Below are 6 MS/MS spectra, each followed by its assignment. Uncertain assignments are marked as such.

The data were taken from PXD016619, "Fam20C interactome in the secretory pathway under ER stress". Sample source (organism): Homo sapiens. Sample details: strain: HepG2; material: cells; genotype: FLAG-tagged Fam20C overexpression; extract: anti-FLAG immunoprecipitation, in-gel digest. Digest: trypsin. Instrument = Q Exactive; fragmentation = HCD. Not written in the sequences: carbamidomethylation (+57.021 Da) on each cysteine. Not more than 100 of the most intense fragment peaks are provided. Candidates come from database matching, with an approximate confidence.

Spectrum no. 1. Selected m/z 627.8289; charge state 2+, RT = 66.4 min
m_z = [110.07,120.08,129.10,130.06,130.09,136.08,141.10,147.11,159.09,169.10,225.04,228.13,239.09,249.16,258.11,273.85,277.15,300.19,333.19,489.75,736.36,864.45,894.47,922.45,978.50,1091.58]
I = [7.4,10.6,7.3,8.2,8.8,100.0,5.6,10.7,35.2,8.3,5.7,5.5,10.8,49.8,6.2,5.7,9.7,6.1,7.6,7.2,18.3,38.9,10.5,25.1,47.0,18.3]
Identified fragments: 147.11 y1 | 333.19 y2 | 864.45 y7 | 978.50 y8 | 489.75 y8^2+ | 1091.58 y9 | 277.15 b2 | 922.45 b8 | 129.10 y1-18 | 130.09 y1-17 | 249.16 a2 | 894.47 a8 | 136.08 immonium Y | 159.09 immonium W
Proposed peptide: YLNPLLGEWK with a sodium ion in place of a proton (+21.982 Da) (unlocalised) (probable, 90%)

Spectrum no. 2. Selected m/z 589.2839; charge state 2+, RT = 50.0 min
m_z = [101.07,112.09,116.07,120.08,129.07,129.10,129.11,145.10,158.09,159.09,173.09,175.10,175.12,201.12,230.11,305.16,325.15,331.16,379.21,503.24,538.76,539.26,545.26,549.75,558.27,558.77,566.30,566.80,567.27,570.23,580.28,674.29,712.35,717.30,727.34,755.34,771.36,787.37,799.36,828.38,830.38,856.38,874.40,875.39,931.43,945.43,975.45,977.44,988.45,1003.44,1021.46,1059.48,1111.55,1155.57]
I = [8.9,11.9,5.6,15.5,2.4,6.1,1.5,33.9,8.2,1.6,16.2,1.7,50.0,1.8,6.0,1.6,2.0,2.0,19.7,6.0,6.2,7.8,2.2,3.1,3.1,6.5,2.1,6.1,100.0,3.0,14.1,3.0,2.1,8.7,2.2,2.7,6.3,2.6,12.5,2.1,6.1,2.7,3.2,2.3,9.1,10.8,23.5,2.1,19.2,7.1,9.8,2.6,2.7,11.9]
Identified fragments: 175.12 y1 | 379.21 y3 | 503.24 y9^2+ | 538.76 y10^2+ | 173.09 b2 | 230.11 b3 | 331.16 b4 | 799.36 b8 | 856.38 b9 | 1003.44 b10 | 158.09 y1-17 | 305.16 y2-17 | 570.23 y5-17 | 717.30 y6-17 | 830.38 y7-17 | 931.43 y8-17 | 988.45 y9-17 | 1059.48 y10-17 | 145.10 a2 | 771.36 a8 | 828.38 a9 | 975.45 a10 | 580.28 p-18^2+ | 101.07 int(AG-28) | 129.07 int(AG) | 112.09 immonium R-17 | 120.08 immonium F | 129.11 immonium R | 539.26 y10^2+ 13C
Proposed peptide: TAGTLFGEGFR, carrying a sodium ion in place of a proton (+21.982 Da) at an undetermined site (probable, 90%)

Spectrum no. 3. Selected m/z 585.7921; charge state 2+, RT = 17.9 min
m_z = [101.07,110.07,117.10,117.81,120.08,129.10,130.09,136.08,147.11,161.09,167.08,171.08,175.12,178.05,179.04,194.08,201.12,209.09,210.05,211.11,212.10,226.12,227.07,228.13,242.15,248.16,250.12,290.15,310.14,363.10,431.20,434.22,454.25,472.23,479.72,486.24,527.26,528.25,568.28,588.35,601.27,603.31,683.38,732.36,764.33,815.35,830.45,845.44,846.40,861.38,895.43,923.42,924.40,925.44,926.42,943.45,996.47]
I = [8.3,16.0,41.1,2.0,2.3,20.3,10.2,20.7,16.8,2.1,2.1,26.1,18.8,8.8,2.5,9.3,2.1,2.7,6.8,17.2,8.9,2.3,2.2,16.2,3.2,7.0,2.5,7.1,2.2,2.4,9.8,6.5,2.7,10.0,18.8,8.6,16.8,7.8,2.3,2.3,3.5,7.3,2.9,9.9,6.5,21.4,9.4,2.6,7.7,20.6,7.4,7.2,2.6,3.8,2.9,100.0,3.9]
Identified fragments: nothing assigned
Proposed peptide: not identified

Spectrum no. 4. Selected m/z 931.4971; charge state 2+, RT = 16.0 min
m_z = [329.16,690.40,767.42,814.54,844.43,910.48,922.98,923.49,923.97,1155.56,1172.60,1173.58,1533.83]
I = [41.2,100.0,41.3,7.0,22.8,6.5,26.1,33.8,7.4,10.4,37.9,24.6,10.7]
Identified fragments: 690.40 y6 | 1533.83 y14 | 767.42 y14^2+ | 329.16 b3 | 1155.56 b11-17 | 922.98 p-17^2+ | 923.49 p-17^2+ 13C
Proposed peptide: GRDPGALRPHDPAHRPL (uncertain, 60%)

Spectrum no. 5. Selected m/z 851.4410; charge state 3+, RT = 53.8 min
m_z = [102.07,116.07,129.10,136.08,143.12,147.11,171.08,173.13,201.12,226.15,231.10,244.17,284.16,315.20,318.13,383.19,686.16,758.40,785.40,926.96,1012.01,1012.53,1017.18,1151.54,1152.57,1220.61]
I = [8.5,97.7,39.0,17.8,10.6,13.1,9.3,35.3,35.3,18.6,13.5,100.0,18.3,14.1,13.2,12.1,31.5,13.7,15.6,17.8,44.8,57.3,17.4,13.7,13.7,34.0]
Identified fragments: 147.11 y1 | 244.17 y2 | 315.20 y3 | 758.40 y7 | 926.96 y17^2+ | 1012.01 y19^2+ | 201.12 b2 | 1151.54 b11 | 129.10 y1-18 | 226.15 y2-18 | 284.16 b3-18 | 173.13 a2 | 231.10 int(TE) | 318.13 int(STE)
Proposed peptide: ISTEVGITNVDLSTVDKDQSIAPK and a sodium ion in place of a proton (+21.982 Da), position not fixed by the fragments (uncertain, 40%)

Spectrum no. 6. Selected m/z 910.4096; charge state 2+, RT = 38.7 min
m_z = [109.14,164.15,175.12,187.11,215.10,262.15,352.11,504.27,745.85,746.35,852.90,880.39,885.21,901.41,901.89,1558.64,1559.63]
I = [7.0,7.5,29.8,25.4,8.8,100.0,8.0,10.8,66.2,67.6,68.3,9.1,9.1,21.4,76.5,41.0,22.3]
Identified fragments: 175.12 y1 | 262.15 y2 | 504.27 y4 | 852.90 y14^2+ | 215.10 b2 | 352.11 b3 | 1558.64 b13 | 187.11 a2 | 901.41 p-18^2+ | 901.89 p-17^2+
Proposed peptide: DVDEAYMNKVELESR with a sodium ion in place of a proton (+21.982 Da) (unlocalised) (uncertain, 40%)